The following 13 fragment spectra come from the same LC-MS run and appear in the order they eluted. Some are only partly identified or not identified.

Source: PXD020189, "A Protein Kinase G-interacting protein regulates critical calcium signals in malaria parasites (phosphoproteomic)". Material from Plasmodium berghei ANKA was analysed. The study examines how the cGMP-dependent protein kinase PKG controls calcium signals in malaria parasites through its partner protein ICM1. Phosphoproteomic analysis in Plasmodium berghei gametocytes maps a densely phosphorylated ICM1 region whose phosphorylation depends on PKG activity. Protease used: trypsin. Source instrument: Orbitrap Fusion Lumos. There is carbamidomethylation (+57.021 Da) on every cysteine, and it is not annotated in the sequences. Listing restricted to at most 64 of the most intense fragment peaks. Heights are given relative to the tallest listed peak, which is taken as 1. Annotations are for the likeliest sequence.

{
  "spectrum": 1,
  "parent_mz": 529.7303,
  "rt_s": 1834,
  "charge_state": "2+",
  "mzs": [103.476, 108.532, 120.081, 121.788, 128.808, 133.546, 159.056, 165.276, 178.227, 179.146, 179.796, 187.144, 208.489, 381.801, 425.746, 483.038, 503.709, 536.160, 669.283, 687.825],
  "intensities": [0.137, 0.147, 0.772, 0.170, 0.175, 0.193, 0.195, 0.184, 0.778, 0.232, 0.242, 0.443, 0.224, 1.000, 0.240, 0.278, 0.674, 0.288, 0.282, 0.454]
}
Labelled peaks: y5 (669.283), immonium F (120.081)
ID: FNQSDYER (55%)
Measured neutral mass: 1057.446 Da

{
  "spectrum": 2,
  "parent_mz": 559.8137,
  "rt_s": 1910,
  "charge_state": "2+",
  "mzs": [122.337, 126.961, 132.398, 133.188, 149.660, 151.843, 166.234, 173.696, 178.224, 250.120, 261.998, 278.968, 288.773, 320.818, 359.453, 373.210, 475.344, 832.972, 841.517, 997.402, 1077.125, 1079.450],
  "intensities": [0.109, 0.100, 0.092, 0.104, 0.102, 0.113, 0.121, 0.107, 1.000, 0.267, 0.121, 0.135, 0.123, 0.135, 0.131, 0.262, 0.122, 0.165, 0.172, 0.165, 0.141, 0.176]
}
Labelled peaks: y3 (373.210), y7 (841.517), a2 (250.120)
ID: NYQIVKPEK (55%)
Measured neutral mass: 1117.613 Da

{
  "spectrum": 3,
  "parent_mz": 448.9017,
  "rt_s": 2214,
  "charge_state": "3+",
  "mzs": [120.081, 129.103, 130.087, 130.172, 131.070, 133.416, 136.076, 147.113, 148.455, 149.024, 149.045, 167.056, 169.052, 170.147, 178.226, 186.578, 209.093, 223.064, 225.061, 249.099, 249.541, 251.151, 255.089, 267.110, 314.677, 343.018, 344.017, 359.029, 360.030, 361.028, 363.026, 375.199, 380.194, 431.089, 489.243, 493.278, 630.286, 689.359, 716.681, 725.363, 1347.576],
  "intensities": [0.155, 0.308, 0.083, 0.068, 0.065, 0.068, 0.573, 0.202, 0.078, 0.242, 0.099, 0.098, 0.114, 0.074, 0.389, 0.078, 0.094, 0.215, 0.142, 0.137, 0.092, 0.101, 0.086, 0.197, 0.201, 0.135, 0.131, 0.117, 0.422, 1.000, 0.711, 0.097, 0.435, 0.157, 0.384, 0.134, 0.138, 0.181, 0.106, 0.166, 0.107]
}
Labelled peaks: y1 (147.113), y3 (375.199), y4 (489.243), y6 (689.359), b3 (380.194), b4 (493.278), y1-H2O (129.103), y1-NH3 (130.087), b6-H2O (725.363), immonium Y (136.076)
ID: IEHIYSLNNNK (95%)
Theoretical neutral mass: 1343.6834 Da
Precursor error: -0.1 ppm
Intensity explained: 31%
Protein match: Coatomer alpha subunit, putative (PBANKA_0105400, A0A509AAJ9)
Measured neutral mass: 1343.683 Da

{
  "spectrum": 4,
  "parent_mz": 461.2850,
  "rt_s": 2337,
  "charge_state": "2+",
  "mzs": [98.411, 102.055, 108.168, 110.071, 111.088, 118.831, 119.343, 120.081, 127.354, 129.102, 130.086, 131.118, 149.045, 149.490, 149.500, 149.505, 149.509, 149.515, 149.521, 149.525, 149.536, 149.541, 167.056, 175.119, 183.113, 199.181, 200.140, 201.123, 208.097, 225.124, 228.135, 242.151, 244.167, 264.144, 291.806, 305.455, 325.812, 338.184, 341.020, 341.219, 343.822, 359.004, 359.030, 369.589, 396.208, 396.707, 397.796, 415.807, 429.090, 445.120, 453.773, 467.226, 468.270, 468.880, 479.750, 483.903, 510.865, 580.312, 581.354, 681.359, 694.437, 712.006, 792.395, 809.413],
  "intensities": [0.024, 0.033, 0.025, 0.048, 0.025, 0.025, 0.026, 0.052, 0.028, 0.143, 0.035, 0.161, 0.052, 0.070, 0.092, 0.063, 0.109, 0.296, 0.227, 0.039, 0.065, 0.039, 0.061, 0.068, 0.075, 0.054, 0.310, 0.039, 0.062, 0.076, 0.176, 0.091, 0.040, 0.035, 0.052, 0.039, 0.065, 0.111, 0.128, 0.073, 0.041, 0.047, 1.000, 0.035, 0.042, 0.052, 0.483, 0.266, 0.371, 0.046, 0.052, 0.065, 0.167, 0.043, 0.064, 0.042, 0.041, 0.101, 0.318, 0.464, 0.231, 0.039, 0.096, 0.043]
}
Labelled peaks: y1 (175.119), y4 (468.270), y5 (581.354), y6 (694.437), b2 (228.135), b3 (341.219), a2 (200.140), immonium H (110.071)
ID: NLILVHGR (45%)
Measured neutral mass: 920.555 Da
Likely co-fragmented peptide: LQTIEYR/2 at m/z 461.75, with b2 (242.151), y2 (338.184), y3 (467.226), y4 (580.312), y5 (681.359), y6 (809.413)

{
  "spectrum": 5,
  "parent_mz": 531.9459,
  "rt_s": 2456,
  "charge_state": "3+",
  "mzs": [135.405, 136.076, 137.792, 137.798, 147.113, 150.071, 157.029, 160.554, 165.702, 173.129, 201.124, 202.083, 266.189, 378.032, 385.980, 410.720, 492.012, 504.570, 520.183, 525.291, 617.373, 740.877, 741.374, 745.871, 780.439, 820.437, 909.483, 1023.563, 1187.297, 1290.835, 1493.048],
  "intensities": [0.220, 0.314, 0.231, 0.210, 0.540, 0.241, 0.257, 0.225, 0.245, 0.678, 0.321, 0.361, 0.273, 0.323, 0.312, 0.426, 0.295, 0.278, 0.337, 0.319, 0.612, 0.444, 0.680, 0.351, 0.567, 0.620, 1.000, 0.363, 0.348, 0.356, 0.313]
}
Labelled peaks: y1 (147.113), y5 (617.373), y6 (780.439), y7 (909.483), y12++ (740.877), b2 (201.124), a2 (173.129), immonium Y (136.076), y12++ isotope (741.374)
ID: LSNEQIEYSINRK (99%)
Theoretical neutral mass: 1592.8158 Da
Precursor error: +0.0 ppm
Intensity explained: 43%
Protein match: DDRGK domain-containing protein, putative (PBANKA_0927700, A0A509AQ22)
Measured neutral mass: 1592.816 Da

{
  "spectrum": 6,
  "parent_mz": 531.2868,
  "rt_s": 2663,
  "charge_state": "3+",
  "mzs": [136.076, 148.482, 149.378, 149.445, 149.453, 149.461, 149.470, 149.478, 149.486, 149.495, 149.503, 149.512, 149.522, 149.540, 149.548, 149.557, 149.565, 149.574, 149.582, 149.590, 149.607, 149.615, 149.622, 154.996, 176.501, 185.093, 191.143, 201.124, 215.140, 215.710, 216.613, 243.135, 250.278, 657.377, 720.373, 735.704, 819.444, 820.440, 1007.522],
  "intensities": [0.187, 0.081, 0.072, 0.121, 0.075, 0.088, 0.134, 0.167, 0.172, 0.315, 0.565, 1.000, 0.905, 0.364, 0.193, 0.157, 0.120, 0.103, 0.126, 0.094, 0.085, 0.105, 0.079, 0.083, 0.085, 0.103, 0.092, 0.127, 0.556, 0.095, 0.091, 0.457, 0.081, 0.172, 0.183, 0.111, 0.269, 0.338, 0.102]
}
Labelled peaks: none made
ID: none found
Measured neutral mass: 1590.839 Da

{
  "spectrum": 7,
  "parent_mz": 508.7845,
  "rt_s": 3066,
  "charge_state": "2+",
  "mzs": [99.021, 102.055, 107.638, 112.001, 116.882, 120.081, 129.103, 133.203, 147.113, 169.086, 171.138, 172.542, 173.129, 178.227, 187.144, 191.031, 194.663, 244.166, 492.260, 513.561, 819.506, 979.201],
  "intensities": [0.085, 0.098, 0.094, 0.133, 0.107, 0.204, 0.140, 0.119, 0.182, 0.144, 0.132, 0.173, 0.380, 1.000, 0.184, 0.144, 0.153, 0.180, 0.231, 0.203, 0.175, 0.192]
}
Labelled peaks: none made
ID: no reliable match
Measured neutral mass: 1015.554 Da

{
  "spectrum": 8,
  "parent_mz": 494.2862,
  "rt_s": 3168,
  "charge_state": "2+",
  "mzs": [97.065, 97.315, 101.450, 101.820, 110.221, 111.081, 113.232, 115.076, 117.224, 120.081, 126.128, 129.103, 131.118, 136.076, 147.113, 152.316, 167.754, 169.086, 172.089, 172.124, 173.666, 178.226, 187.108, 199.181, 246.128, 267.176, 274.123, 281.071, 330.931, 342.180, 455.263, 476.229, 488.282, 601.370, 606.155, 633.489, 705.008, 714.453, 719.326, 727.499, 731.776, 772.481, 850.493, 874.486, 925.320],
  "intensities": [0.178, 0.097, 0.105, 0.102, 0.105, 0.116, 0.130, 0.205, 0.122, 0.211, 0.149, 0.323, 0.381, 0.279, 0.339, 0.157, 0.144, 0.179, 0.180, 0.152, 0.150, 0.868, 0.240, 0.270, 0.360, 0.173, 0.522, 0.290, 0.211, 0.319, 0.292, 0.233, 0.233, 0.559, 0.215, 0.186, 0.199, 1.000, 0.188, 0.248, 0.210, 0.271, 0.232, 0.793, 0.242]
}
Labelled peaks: y1 (147.113), y4 (488.282), y5 (601.370), y6 (714.453), y7 (874.486), b2 (274.123), y1-H2O (129.103), a2 (246.128), int(LNN) (342.180), int(ILNN) (455.263)
ID: ICILNNIK (90%)
Theoretical neutral mass: 986.5583 Da
Precursor error: -0.4 ppm
Intensity explained: 39%
Protein match: Rab-GAP TBC domain-containing protein (PBANKA_1215400, A0A509AN48)
Measured neutral mass: 986.558 Da

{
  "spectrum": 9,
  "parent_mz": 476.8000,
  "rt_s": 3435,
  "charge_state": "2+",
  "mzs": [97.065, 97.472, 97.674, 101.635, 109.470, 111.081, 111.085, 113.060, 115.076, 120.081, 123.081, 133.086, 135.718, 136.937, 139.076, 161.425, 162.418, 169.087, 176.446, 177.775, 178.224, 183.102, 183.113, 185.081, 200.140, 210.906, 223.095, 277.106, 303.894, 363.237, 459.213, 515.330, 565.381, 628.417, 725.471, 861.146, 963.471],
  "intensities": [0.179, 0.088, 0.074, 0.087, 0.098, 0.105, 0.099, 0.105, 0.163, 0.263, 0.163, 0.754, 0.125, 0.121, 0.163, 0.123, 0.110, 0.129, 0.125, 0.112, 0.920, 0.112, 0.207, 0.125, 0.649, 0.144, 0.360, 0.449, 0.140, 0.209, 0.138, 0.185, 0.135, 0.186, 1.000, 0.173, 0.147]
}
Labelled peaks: y4 (515.330), y5 (628.417), y6 (725.471), y6++ (363.237), a2 (200.140)
ID: NIPLIQVR (65%)
Measured neutral mass: 951.585 Da

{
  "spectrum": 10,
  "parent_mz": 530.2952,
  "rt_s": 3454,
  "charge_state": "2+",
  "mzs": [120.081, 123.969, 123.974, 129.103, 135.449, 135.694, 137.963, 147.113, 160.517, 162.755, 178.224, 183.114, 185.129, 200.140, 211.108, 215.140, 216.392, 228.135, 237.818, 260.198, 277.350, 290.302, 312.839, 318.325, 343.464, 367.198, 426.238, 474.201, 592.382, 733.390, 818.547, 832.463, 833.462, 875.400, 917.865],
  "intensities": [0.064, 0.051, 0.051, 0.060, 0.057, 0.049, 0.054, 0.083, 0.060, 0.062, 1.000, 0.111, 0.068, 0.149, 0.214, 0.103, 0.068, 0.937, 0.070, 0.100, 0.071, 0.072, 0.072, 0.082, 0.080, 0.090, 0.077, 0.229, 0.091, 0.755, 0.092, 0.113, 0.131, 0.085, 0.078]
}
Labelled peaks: y1 (147.113), y2 (260.198), y6 (733.390), y6++ (367.198), y7 (832.463), b2 (228.135), y1-H2O (129.103), b2-NH3 (211.108), a2 (200.140), int(PFND) (474.201), immonium F (120.081)
ID: LNVPFNDLK (75%)
Measured neutral mass: 1058.576 Da

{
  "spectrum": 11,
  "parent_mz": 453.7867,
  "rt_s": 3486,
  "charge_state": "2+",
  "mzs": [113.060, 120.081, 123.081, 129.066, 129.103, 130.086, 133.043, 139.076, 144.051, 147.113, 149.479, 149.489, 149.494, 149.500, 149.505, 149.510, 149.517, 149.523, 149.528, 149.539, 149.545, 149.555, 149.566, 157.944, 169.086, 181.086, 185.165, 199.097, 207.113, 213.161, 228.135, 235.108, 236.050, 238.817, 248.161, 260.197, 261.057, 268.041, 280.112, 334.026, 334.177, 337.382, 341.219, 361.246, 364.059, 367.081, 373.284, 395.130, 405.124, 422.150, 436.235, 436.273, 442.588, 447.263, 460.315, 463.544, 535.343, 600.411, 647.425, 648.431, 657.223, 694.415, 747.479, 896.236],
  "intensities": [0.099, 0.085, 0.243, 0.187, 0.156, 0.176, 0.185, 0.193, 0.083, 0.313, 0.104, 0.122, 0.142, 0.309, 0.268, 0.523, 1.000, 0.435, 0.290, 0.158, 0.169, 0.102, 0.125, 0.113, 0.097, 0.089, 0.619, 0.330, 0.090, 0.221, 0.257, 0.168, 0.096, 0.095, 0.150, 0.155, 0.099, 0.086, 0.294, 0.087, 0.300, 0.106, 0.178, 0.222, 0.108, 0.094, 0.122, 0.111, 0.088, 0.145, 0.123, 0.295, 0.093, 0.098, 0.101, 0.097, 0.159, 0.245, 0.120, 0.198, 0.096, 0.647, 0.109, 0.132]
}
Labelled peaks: y1 (147.113), y2 (248.161), y3 (361.246), y4 (460.315), y6 (694.415), b2 (213.161), b4 (447.263), y1-H2O (129.103), y1-NH3 (130.086), a2 (185.165), int(SFV) (334.177), immonium F (120.081)
ID: VLSFVITK (80%)
Measured neutral mass: 905.559 Da
Likely co-fragmented peptide: CFNIILK/2 at m/z 454.26, with y2 (260.197), y3 (373.284), b3 (422.150), y5 (600.411), y6 (747.479)

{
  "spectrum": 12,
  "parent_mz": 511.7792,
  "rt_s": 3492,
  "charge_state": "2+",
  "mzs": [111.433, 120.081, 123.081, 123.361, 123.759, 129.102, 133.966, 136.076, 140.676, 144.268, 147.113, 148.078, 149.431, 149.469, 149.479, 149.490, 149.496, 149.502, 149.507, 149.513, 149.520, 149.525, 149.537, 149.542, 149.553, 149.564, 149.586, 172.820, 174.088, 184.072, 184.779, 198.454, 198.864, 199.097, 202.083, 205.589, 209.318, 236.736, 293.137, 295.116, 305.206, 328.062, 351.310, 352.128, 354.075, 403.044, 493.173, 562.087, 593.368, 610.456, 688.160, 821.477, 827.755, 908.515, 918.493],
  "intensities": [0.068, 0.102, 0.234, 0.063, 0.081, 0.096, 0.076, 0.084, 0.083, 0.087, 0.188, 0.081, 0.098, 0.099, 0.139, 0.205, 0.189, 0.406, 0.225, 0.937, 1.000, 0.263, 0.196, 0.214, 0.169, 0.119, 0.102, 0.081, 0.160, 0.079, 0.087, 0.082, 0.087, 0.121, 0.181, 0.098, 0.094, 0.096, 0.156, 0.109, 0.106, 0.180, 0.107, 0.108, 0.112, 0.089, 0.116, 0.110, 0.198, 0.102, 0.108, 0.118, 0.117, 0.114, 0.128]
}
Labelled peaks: none made
ID: none found
Measured neutral mass: 1021.544 Da

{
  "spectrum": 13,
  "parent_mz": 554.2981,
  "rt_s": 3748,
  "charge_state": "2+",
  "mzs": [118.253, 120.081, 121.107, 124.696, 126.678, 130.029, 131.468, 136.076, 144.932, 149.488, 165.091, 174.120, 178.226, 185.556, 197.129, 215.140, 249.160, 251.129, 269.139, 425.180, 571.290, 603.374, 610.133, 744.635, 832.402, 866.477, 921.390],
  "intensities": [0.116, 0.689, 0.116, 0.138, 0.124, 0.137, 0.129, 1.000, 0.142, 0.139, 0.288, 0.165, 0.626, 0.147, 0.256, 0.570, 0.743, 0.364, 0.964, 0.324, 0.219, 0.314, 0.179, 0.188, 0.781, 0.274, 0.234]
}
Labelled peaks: none made
ID: unidentified
Measured neutral mass: 1106.582 Da